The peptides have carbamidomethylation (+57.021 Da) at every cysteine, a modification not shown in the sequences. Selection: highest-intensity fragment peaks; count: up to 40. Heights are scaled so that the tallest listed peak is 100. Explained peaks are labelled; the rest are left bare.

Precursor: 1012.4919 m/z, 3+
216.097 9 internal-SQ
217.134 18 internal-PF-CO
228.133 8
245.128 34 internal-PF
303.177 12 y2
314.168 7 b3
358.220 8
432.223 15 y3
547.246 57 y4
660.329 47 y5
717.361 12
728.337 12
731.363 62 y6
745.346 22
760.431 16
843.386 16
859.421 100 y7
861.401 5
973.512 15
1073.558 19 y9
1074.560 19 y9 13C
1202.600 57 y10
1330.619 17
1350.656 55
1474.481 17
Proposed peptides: {"LEAASQQWESQAPFIFETLQALDEQR": "90%"}
Elemental formula: C135H203N35O45; Bond coverage: 9 of 25; Protein: MHD domain-containing protein (SMACR_08954, A0A8S8ZF11); Organism: Sordaria macrospora; Precursor neutral mass: 3034.454 Da

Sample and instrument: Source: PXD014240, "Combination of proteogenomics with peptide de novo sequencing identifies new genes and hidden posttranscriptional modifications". The specimen is from Sordaria macrospora. Sample conditions: strain: R19027 (wild type); genotype: wild type; genome: PRJNA391581; material: mycelium; time: 7 days; medium: BMM liquid medium; method: trypsin digestion, pH 8. Peptides were produced with trypsin as the protease.